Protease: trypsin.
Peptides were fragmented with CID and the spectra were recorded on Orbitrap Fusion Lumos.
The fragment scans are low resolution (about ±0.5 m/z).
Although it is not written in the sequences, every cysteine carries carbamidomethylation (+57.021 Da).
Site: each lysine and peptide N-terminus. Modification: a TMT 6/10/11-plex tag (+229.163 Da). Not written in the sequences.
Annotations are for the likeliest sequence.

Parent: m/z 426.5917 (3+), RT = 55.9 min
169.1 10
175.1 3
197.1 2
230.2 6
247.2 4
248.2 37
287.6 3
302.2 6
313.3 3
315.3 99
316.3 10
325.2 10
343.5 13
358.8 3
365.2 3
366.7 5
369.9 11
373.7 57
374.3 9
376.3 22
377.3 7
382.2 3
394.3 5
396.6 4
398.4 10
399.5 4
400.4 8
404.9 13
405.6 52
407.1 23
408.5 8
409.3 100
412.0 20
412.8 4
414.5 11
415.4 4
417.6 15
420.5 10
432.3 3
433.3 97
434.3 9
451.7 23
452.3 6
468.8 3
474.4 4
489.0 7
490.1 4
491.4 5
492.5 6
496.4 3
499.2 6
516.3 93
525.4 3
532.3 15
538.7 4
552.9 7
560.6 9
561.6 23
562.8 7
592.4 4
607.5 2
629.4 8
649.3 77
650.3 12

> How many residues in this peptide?
It contains 8 residues.

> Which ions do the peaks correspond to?
y4^2 315.3 | b4^2 325.2 | b5^2 373.7 | y1 376.3 | y6^2 394.3 | y2 433.3 | y2 isotope 434.3 | b7^2 or y7^2 451.7 | b2 491.4 | y3 532.3 | b3 592.4 | y4 629.4 | b4 649.3 | b4 isotope 650.3

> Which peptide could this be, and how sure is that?
FNTGPVGK - 99%

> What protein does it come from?
Pre-mRNA-processing-splicing factor 8 (PRPF8, Q6P2Q9), residues 616 to 623.

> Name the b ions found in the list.
b2, b3, b4 and b5.